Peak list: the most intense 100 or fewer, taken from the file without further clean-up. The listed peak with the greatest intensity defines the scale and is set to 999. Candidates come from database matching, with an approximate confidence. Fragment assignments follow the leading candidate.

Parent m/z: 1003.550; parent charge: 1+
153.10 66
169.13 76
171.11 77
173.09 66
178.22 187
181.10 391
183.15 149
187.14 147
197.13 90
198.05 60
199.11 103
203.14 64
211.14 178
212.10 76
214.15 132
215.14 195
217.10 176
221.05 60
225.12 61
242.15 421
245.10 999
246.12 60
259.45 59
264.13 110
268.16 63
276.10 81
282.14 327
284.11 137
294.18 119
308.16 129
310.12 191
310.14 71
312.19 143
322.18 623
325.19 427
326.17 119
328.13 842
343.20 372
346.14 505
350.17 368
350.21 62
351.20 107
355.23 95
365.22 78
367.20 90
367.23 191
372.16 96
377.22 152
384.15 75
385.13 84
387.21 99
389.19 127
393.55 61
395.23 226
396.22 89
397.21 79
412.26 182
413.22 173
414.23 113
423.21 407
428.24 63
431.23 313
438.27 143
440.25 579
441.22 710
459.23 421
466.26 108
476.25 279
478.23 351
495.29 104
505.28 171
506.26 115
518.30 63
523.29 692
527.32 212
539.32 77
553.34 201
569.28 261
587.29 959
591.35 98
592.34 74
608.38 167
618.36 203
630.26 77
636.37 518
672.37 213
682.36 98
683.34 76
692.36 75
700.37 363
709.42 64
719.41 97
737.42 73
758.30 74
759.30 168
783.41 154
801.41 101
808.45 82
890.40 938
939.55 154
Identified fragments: 203.14 y2, 245.10 b2, 346.14 b3, 459.23 b4, 587.29 b5, 700.37 b6, 801.41 b7, 527.32 y5-H2O, 181.10 b2-CH4SO, 282.14 b3-CH4SO, 395.23 b4-CH4SO, 441.22 b4-H2O, 523.29 b5-CH4SO, 569.28 b5-H2O, 636.37 b6-CH4SO, 682.36 b6-H2O, 683.34 b6-NH3, 737.42 b7-CH4SO, 783.41 b7-H2O, 217.10 a2, 431.23 a4, 672.37 a6, 939.55 prec-CH4SO, 294.18 internal-PTI-H2O, 312.19 internal-PTI, 325.19 internal-TIQ-H2O, 343.20 internal-TIQ, 355.23 internal-IQI, 414.23 internal-QITA, 440.25 internal-PTIQ, 553.34 internal-PTIQI
Putative IDs:
- M[+15.9949]PTIQITAL (prob. 99%)
PTMs: oxidation on M1
Chemical formula: C44H78N10O14S
Intensity explained: 48%
Cleavages seen: 6 of 8
Protein match: HEAT repeat-containing protein 1 (HEATR1, Q9H583)
Organism: Homo sapiens
Neutral mass: 1002.543 Da
Order not fixed by the main ion series: M1-P2, A8-L9

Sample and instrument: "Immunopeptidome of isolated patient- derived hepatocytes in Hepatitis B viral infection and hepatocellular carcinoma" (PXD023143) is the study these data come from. Sampled organism(s): Homo sapiens. Experimental condition: extract: HLA-I bound peptides (immunoprecipitation). Prep note: protease digestion skipped. Fragmentation by HCD; spectra measured on Orbitrap Fusion Lumos.